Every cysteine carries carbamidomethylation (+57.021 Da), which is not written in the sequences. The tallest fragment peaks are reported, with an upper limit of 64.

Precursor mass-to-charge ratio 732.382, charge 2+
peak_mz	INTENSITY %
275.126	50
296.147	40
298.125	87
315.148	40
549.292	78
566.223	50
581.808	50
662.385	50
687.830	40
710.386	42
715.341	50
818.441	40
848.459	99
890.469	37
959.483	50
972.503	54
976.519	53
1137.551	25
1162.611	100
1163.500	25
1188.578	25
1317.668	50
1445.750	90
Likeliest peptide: TSIWQWIHHQK
Certainty: 0.99
Modified residues: none
Cleavages seen: 6 of 10
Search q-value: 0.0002
Observed mass: 1462.749 Da
Order taken from the database: T1-I3, H8-Q10
Annotated peaks: 549.292 -> y4, 662.385 -> y5, 848.459 -> y6, 976.519 -> y7, 1162.611 -> y8, 581.808 -> y8 2+, 1317.668 -> b10, 959.483 -> y7-NH3, 315.148 -> internal WQ

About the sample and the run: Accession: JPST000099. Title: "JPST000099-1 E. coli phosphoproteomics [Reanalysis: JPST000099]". Taxon: Escherichia coli. Protease for the digest: trypsin. The mass spectrometer was TripleTOF 5600.